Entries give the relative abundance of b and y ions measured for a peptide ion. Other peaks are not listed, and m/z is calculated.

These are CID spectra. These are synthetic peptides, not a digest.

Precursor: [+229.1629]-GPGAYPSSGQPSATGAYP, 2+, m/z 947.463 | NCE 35
279.1339	0.017 y2
441.2659	0.017 b3
508.2402	0.017 y5
512.3030	0.102 b4
675.3663	0.712 b5
763.3621	0.237 y8
772.4191	0.085 b6
859.4511	0.068 b7
891.4207	0.169 y9
1003.5046	0.034 b9
1035.4741	0.017 y11
1131.5632	1.000 b10
1219.5590	0.153 y13
1315.6479	0.034 b12
1386.6851	0.136 b13
1487.7328	0.034 b14
1615.7914	0.136 b16

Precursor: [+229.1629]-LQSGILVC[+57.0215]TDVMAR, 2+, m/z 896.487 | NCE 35
343.2543	0.320 b1
377.1966	0.160 y3
471.3128	0.270 b2
476.2650	1.000 y4
532.7650	0.020 y9²⁺
558.3448	0.150 b3
589.3070	0.020 y10²⁺
591.2919	0.070 y5
615.3663	0.350 b4
617.8177	0.020 y11²⁺
692.3396	0.120 y6
728.4504	0.640 b5
841.5345	0.780 b6
852.3702	0.500 y7
940.6029	0.710 b7
951.4387	0.430 y8
1064.5227	0.630 y9
1100.6335	0.120 b8
1177.6068	0.130 y10
1201.6812	0.080 b9
1234.6283	0.400 y11
1316.7081	0.980 b10
1321.6603	0.510 y12
1415.7766	0.190 b11
1449.7189	0.490 y13
1546.8170	0.080 b12
1617.8541	0.130 b13

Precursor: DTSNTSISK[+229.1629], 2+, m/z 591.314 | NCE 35
376.2757	0.310 y1
418.1569	0.030 b4
439.7609	0.030 y6²⁺
463.3078	1.000 y2
483.2769	0.090 y7²⁺
519.2045	0.200 b5
533.8007	0.070 y8²⁺
576.3918	0.320 y3
606.2366	0.080 b6
663.4238	0.250 y4
719.3206	0.310 b7
764.4716	0.080 y5
806.3527	0.110 b8
878.5145	0.030 y6

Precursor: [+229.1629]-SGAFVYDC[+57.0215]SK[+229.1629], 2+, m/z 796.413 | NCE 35
317.2022	0.090 b1
374.2237	0.060 b2
376.2757	0.110 y1
445.2608	0.230 b3
451.2180	0.020 y5²⁺
463.3078	0.100 y2
500.7522	0.040 y6²⁺
574.2864	0.050 y7²⁺
592.3292	0.410 b4
609.8049	0.080 y8²⁺
623.3384	1.000 y3
638.3157	0.060 y9²⁺
691.3976	0.430 b5
738.3654	0.600 y4
854.4610	0.170 b6
901.4287	0.470 y5
969.4879	0.750 b7
1000.4971	0.240 y6
1129.5186	0.080 b8
1147.5656	0.160 y7
1216.5505	0.120 b9
1218.6027	0.040 y8
1275.6241	0.120 y9

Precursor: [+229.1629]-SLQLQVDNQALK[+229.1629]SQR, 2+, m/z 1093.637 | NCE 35
317.2022	0.020 b1
390.2096	0.040 y3
430.2863	0.060 b2
530.3273	0.030 y7²⁺
558.3448	0.210 b3
587.3487	0.050 y8²⁺
644.8622	0.020 y9²⁺
671.4290	0.140 b4
747.4675	0.120 y4
758.4257	0.010 y11²⁺
799.4875	0.230 b5
814.9677	0.030 y12²⁺
860.5515	0.090 y5
878.9970	0.030 y13²⁺
898.5559	0.170 b6
931.5886	0.090 y6
935.5390	0.050 y14²⁺
942.5514	0.010 b13²⁺
1006.5807	0.060 b14²⁺
1013.5829	0.830 b7
1059.6472	0.060 y7
1127.6259	0.050 b8
1173.6902	1.000 y8
1255.6843	0.060 b9
1288.7170	0.210 y9
1326.7214	0.100 b10
1387.7855	0.190 y10
1439.8055	0.060 b11
1515.8441	0.200 y11
1628.9281	0.100 y12
1756.9867	0.040 y13
1797.0635	0.090 b12
1870.0708	0.060 y14
1884.0955	0.020 b13

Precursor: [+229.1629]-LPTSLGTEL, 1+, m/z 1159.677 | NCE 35
343.2543	0.140 b1
440.3070	0.020 b2
532.2977	0.030 y5
541.3547	0.120 b3
619.3297	0.040 y6
628.3867	0.280 b4
741.4708	0.410 b5
798.4922	0.220 b6
817.4302	0.770 y8
899.5400	0.360 b7
1028.5825	1.000 b8

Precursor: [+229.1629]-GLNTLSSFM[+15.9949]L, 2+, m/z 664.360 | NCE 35
279.1373	0.387 y2
400.2757	0.032 b2
426.2057	0.161 y3
513.2377	0.226 y4
514.3187	0.129 b3
600.2698	0.548 y5
615.3663	0.097 b4
713.3538	0.065 y6
728.4504	1.000 b5
814.4015	0.065 y7
815.4824	0.484 b6
902.5145	0.290 b7
1049.5829	0.774 b8